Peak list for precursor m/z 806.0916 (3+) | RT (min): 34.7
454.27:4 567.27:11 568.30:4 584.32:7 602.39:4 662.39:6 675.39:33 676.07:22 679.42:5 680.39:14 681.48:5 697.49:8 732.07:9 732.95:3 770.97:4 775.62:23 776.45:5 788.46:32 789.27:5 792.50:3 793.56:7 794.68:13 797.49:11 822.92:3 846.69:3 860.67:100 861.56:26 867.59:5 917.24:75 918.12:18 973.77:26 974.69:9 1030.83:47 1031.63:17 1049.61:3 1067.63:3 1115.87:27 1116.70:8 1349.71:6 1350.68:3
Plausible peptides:
* GEGLNLIIGSIPYEDKDIGDAVK, probability 90%
Modifications: none | Elemental formula: C107H174N26O37 | Matched intensity: 70% | Backbone bonds with an ion: 9 of 22 | Order not fixed by the main ion series: G1-E2, G3-L4, I8-G9, P12-D17, I18-K23
Fragment ions:
m/z 860.67: y16++
m/z 917.24: y17++
m/z 1030.83: y19++
m/z 675.39: y12++
m/z 1115.87: y21++
m/z 973.77: y18++
m/z 775.62: y14++
m/z 680.39: b7-NH3
m/z 567.27: b6-NH3
m/z 732.07: y13++
m/z 697.49: b7
m/z 584.32: b6
m/z 793.56: b8-NH3
m/z 1349.71: y12
m/z 681.48: b7-NH3 M+1
m/z 679.42: b7-H2O
m/z 867.59: b9
m/z 454.27: b5-NH3
m/z 602.39: y6
m/z 568.30: b6-NH3 M+1
m/z 1350.68: y12 M+1
m/z 1067.63: b11
m/z 792.50: b8-H2O
m/z 1049.61: b11-H2O

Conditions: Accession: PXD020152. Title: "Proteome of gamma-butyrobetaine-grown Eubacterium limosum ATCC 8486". The sample derives from Eubacterium limosum. Sample conditions: strain: ATCC 8486; genome: CP019962.1; material: cells; treatment: gamma-butyrobetaine as growth substrate; dose: 50 mM; medium: defined anaerobic low salt medium. The sample was digested using trypsin. The instrument in this experiment was Orbitrap Fusion. The fragment scans are low resolution (about ±0.5 m/z).